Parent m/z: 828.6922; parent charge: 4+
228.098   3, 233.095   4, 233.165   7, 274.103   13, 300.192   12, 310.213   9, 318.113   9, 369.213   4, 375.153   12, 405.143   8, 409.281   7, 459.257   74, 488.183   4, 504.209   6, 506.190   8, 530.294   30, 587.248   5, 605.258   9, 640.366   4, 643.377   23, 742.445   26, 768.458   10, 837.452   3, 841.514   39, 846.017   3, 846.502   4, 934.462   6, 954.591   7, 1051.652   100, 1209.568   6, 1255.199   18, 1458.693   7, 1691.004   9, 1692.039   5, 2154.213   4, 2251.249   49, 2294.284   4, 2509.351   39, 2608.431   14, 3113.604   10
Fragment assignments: y4 (459.257) | y5 +A (530.294) | y6 +L (643.377) | y7 +V (742.445) | y8 +V (841.514) | y9 +I (954.591) | y10 +P (1051.652) | y16 (1691.004) | y16 2+ (846.017) | y23 (2509.351) | y24 +V (2608.431) | y29 (3113.604) | b3 +VVT (300.192) | b4-H2O (369.213) | int. SGE (274.103) | int. PIV (310.213) | int. GEM (318.113) | int. TSGE (375.153) | int. SGEM (405.143) | int. PIVV (409.281) | int. PVSKDI (640.366)
Ranking: {"VVTSGEMVSEDEMVKPVSKDIPIVVLAPSQK": "90%"}
Modified residues: none
Formula: C145H247N35O48S2
Error: -0.2 ppm
Bonds covered: 12 of 30
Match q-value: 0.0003
Neutral mass: 3310.740 Da
Order not fixed by the main ion series: S4-M7, S9-K15, P16-I21, P28-K31

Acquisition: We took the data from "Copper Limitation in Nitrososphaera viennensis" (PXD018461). The origin of the sample is Nitrososphaera viennensis EN76. The digestion used trypsin. Mass spectrometer used: Q Exactive Plus. Processing: isotope clusters collapsed and converted to charge 1; other peaks left as measured.